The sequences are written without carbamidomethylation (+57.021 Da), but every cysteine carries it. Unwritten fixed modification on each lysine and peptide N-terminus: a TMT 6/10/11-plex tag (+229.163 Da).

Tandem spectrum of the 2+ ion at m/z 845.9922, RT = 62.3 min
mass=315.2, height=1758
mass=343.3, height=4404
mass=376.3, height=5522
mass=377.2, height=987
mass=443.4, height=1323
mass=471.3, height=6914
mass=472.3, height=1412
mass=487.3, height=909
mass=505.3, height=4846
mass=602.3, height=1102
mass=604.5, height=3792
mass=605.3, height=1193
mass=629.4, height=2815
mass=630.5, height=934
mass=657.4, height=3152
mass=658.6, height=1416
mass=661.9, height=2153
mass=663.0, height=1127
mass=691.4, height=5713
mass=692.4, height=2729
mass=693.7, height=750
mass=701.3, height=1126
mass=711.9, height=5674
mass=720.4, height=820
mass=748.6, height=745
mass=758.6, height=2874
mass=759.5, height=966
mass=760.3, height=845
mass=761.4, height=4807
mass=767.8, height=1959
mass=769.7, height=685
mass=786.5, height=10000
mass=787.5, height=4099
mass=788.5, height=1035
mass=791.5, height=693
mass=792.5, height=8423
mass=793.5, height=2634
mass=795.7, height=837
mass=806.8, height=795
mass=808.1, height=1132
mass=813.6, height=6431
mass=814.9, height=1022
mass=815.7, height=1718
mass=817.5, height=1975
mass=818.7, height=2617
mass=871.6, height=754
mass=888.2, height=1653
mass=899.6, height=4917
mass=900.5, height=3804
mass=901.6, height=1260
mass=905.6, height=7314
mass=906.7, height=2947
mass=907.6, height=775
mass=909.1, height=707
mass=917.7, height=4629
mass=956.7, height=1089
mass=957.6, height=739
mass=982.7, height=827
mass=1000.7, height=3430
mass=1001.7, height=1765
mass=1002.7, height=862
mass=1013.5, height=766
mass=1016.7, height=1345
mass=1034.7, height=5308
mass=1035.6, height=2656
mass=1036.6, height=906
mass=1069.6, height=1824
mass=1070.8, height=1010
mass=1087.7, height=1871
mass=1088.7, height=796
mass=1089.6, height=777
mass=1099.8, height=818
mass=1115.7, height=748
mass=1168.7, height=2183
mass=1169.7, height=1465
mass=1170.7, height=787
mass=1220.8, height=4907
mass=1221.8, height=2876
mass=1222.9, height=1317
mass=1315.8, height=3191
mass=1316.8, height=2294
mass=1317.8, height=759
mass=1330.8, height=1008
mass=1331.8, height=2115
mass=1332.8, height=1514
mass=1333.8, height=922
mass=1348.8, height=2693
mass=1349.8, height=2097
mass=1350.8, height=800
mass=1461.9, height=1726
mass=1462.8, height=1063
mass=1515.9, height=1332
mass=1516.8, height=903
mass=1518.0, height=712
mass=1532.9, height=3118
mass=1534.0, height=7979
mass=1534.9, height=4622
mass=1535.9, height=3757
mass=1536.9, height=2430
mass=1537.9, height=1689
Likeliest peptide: LQWELTSVEK
Match probability: 99%
Modified residues: only the fixed ones; Intensity explained: 56%; Protein's organism: Pelagomonas calceolata; Order not shown by the fragments: none
Peak annotations:
ion	m/z
a1	315.2
b1	343.3
y1	376.3
y1 M+1	377.2
a2	443.4
b2	471.3
b2 M+1	472.3
y2	505.3
y3	604.5
y3 M+1	605.3
a3	629.4
b3	657.4
b3 M+1	658.6
y4	691.4
y4 M+1	692.4
b4	786.5
b4 M+1	787.5
y5	792.5
y5 M+1	793.5
a5	871.6
b5	899.6
y6	905.6
y6 M+1	906.7
b6	1000.7
b6 M+1	1001.7
y7-H2O	1016.7
y7	1034.7
y7 M+1	1035.6
b7-H2O	1069.6
b7	1087.7
b7 M+1	1088.7
b8-H2O	1168.7
y8	1220.8
y8 M+1	1221.8
b9	1315.8
b9 M+1	1316.8
y9-NH3	1331.8
y9-NH3 M+1	1332.8
y9	1348.8
y9 M+1	1349.8

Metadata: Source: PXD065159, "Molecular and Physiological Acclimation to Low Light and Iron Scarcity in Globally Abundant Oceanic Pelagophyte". The sample was prepared from Pelagomonas calceolata. The sample: strain: CCMP1756; material: cells; medium: Aquil synthetic seawater; mixed conditions: iron replete, deplete and resupply at high and low light, day and night, plus pooled reference; fraction: 4. The protease used was trypsin. Note that the data were acquired on LTQ Orbitrap Velos with CID fragmentation. Expect fragment mass errors of up to 0.5 m/z.